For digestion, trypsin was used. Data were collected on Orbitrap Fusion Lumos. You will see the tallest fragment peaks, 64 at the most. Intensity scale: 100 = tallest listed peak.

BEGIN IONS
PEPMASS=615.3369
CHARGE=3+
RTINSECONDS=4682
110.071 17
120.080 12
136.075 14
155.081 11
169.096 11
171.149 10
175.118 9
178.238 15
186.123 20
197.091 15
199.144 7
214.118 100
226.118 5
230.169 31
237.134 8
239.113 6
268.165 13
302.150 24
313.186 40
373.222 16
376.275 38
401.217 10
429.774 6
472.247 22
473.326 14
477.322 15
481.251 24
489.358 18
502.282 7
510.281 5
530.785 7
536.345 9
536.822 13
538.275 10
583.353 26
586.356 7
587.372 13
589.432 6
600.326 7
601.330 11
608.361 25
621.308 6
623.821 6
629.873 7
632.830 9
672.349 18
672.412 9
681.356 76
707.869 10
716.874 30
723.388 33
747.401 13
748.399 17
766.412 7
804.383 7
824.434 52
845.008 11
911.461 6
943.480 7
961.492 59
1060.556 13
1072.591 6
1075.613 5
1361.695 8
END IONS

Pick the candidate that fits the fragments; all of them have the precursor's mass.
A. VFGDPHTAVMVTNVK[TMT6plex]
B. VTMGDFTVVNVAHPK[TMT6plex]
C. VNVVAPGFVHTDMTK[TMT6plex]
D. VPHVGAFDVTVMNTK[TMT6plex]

C = VNVVAPGFVHTDMTK[TMT6plex].

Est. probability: 99%
Fragment annotation:
| m/z | ion |
|---|---|
| 110.07 | imm. H |
| 120.08 | imm. F |
| 155.08 | internal PG |
| 169.10 | internal AP |
| 171.15 | internal VV-CO |
| 186.12 | a2 |
| 197.09 | b2-NH3 |
| 199.14 | internal VV |
| 214.12 | b2 |
| 226.12 | internal APG |
| 230.17 | intact tag |
| 237.13 | internal VH |
| 239.11 | internal HT |
| 268.17 | internal VAP |
| 302.15 | internal PGF |
| 313.19 | b3 |
| 376.28 | y1 |
| 401.22 | internal PGFV |
| 472.25 | y6-H2O^2+ |
| 477.32 | y2 |
| 481.25 | y6^2+ |
| 530.79 | y7^2+ |
| 538.28 | internal PGFVH |
| 608.36 | y3 |
| 623.82 | y9-H2O^2+ |
| 632.83 | y9^2+ |
| 672.35 | y10-H2O^2+ |
| 681.36 | y10^2+ |
| 707.87 | y11-H2O^2+ |
| 716.87 | y11^2+ |
| 723.39 | y4 |
| 766.41 | y12^2+ |
| 824.43 | y5 |
| 943.48 | y6-H2O |
| 961.49 | y6 |
| 1060.56 | y7 |
| 1361.70 | y10 |